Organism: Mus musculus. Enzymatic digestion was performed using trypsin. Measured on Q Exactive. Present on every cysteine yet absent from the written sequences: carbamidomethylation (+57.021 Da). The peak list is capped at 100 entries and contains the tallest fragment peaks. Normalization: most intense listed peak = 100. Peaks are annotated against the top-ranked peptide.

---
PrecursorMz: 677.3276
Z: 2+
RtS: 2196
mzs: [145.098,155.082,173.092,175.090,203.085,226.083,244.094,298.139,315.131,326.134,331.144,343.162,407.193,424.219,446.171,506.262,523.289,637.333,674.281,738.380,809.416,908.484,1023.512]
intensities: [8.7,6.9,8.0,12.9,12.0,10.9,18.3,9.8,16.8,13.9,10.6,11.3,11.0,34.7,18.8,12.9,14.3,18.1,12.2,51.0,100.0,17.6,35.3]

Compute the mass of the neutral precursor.
Subtract 1.00728 from the m/z and multiply the result by 2: 1352.641 Da.

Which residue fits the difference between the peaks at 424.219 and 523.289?
With a residue mass of 99.068, valine (V) matches the gap of 99.070.

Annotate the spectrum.
424.22 y3; 523.29 y4; 637.33 y5; 738.38 y6; 809.42 y7; 908.48 y8; 1023.51 y9; 203.09 b2; 331.14 b3; 446.17 b4; 407.19 y3-NH3; 506.26 y4-NH3; 175.09 a2; 145.10 internal AT-CO; 155.08 internal AT-H2O; 173.09 internal AT; 244.09 internal QD; 315.13 internal AQD; 343.16 internal QDV

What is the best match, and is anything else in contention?
* MAQDVATNVNYK [high]

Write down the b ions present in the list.
b2, b3 and b4.